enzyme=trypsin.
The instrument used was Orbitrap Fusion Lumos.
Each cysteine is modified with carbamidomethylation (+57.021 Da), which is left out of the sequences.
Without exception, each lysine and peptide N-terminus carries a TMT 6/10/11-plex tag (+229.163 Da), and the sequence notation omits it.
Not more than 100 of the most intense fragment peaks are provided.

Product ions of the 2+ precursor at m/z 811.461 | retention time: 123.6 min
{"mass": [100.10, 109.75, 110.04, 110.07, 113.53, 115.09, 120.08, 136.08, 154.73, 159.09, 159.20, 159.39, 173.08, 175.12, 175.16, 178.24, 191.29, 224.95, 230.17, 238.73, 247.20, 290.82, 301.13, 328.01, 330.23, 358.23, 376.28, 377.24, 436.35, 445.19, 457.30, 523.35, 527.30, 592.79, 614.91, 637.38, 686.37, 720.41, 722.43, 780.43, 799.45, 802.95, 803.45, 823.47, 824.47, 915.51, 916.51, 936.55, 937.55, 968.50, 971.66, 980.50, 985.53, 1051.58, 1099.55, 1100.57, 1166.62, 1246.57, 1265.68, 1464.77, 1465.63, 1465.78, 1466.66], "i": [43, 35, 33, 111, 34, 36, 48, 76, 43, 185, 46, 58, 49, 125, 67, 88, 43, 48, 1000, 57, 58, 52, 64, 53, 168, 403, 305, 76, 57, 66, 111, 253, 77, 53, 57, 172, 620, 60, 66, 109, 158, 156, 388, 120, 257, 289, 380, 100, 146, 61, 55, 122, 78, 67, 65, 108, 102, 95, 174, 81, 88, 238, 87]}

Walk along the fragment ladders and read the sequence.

The precursor sits at m/z 811.461 with charge 2+, so the neutral mass is 1620.907 Da.

Here is the y series, read from the C-terminus and starting from water plus a proton (19.018):
y1 376.28: +357.26 = K(+229.16)
y2 523.35: +147.07 = F
y3 637.38: +114.03 = N
y4 823.47: +186.09 = W
y5 936.55: +113.08 = L/I
y6 1051.58: +115.03 = D
Final y -> MH+: 570.33 = an unread stretch

Starting from a proton (1.007), the b series reads from the N-terminus:
b1 358.23: +357.22 = Q with the terminal +229.16
b2 457.30: +99.07 = V
b4 686.37: +229.07 = a gap that may be D + N (this step gives no order)
b5 799.45: +113.08 = L/I
b6 985.53: +186.08 = W
From the last b ion to the whole peptide (MH+, less water): 618.37 = an unread stretch

Between the cleavages of b 457.30 and y 1051.58, by the precursor mass: 114.04 = N

The peptide that matches is QVNDIWNFK, with a calculated mass of 1620.903 Da. Note that the steps do not separate L from I.

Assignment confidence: confident
Peak labels: 230.17 [intact tag] | 686.37 [b4+] | 358.23 [b1+] | 376.28 [y1+] | 523.35 [y2+] | 159.09 [imm. W] | 637.38 [y3+] | 330.23 [a1+] | 799.45 [b5+] | 802.95 [precursor-NH3++] | 823.47 [y4+] | 457.30 [b2+] | 936.55 [y5+] | 985.53 [b6+] | 1051.58 [y6+] | 968.50 [b6-NH3+] | 120.08 [imm. F]